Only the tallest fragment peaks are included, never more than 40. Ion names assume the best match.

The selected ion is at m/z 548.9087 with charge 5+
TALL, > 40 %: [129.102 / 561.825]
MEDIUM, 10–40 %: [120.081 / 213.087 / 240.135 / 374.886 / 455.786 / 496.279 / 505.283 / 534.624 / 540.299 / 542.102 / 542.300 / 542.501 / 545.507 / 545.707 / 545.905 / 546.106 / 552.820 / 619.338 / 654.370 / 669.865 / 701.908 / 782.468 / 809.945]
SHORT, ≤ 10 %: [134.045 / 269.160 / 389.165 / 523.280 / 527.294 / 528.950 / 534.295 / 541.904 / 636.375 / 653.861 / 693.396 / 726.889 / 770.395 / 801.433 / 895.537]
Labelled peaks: y2 +HL = 269.160 | y5 +WKA = 654.370 | y6 +K = 782.468 | y7 2+ +K = 455.786 | y9 2+ +PD = 561.825 | y9 3+ = 374.886 | y10 2+ +D = 619.338 | y11 2+ +T = 669.865 | y12 2+ +N = 726.889 | y13 2+ +S = 770.395 | b2 2+ +KK = 129.102 | b12 2+ = 701.908 | b14 2+ +TD = 809.945 | b14 3+ = 540.299 | y9-H2O 2+ = 552.820 | b11-NH3 2+ = 636.375 | b12-NH3 2+ = 693.396 | b14-NH3 2+ = 801.433 | precursor-NH3 5+ = 545.507 | int(DP) = 213.087 | int(WKAH) = 523.280 | F immonium = 120.081 | precursor-NH3 5+ isotope = 545.707 | precursor-NH3 5+ 2nd isotope = 545.905 | precursor-NH3 5+ 3rd isotope = 546.106
Candidate sequences:
1. KKLEKEGKIFSNTDPDKKWKAHL (0.90)
Chemical formula: C125H202N34O35 | Intensity explained: 75% | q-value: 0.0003 | Species: Homo sapiens | Measured neutral mass: 2739.507 Da | Residues whose order the peaks leave open: L3-F10, P15-D16, W19-A21, H22-L23

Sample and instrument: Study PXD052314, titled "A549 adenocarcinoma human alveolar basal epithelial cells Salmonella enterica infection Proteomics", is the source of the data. The study's record names Escherichia coli and Homo sapiens. Sample conditions: strain: A549; material: cells. Which protease was used? None; the peptides were measured undigested. Peptides were fragmented with HCD and the spectra were recorded on Orbitrap Exploris 480.